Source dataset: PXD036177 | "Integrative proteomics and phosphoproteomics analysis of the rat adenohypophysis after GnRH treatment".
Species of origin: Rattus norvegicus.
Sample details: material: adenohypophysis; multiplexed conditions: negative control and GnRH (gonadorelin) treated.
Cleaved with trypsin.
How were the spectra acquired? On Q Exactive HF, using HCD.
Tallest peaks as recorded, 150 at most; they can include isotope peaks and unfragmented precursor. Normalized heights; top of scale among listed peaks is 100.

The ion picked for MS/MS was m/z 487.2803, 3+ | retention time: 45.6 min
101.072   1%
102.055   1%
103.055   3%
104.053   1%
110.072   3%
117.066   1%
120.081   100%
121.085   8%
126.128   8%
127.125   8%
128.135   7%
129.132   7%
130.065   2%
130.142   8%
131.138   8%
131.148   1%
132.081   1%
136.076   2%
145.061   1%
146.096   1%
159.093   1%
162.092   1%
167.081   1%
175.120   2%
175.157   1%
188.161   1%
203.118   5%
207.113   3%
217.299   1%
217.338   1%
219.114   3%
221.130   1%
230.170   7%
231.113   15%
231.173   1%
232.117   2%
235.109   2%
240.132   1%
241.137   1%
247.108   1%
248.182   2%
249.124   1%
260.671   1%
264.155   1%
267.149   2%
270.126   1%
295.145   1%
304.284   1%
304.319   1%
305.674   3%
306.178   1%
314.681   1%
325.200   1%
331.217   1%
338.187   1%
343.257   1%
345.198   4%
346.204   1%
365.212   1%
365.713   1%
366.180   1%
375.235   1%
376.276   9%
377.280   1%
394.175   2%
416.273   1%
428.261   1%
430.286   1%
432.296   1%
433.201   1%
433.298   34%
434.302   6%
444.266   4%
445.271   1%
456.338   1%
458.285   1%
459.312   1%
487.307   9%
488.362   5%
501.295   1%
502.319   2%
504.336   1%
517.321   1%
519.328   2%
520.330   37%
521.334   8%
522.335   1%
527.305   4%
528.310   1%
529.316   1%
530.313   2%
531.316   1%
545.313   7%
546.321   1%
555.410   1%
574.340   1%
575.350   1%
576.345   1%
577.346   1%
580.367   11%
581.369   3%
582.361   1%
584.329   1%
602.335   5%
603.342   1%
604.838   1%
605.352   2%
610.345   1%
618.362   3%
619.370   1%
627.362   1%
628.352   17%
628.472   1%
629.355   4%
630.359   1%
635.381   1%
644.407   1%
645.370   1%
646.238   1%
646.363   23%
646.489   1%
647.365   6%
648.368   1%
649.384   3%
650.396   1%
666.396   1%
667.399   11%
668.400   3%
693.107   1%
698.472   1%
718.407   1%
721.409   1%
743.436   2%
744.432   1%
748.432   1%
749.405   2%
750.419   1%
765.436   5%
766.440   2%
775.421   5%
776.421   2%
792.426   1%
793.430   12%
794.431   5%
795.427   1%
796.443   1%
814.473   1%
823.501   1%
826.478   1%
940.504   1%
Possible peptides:
  (tmt)-DVTTFFSGK(tmt)	near certain, 99%
Modifications: a TMT 6/10/11-plex tag on the N-terminus and a TMT 6/10/11-plex tag on K9
Calculated mass: 1458.8124 Da
Mass error: +4.5 ppm
Bonds covered: 8 of 8
From protein: ADP-ribosylation factor GTPase-activating protein 1 (Arfgap1, Q62848)
Protein positions: 289-297
Species: Rattus norvegicus
Neutral mass: 1458.819 Da
Stretches of unproven order: none
Matched peaks:
- 117.066: int(SG-CO)
- 120.081: imm F
- 121.085: imm F isotope
- 126.128: reporter ion
- 127.125: reporter ion
- 128.135: reporter ion
- 129.132: reporter ion
- 130.142: reporter ion
- 131.138: reporter ion
- 131.148: reporter ion
- 145.061: int(SG)
- 207.113: int(FS-CO)
- 221.130: int(TF-CO)
- 230.170: intact tag
- 231.113: int(TF-H2O)
- 231.173: intact tag isotope
- 232.117: int(TF-H2O) isotope
- 235.109: int(FS)
- 249.124: int(TF)
- 260.671: y3 2+
- 267.149: int(FF-CO)
- 295.145: int(FF)
- 325.200: y4-H2O 2+
- 345.198: b1
- 346.204: b1 isotope
- 376.276: y1
- 377.280: y1 isotope
- 416.273: a2
- 433.298: y2
- 434.302: y2 isotope
- 444.266: b2
- 445.271: b2 isotope
- 502.319: y3-H2O
- 517.321: a3
- 520.330: y3
- 521.334: y3 isotope
- 522.335: y3 2nd isotope
- 527.305: b3-H2O
- 528.310: b3-H2O isotope
- 545.313: b3
- 546.321: b3 isotope
- 628.352: b4-H2O
- 629.355: b4-H2O isotope
- 630.359: b4-H2O 2nd isotope
- 646.363: b4
- 647.365: b4 isotope
- 648.368: b4 2nd isotope
- 649.384: y4-H2O
- 667.399: y4
- 668.400: y4 isotope
- 765.436: a5
- 766.440: a5 isotope
- 775.421: b5-H2O
- 776.421: b5-H2O isotope
- 793.430: b5
- 794.431: b5 isotope
- 814.473: y5
- 940.504: b6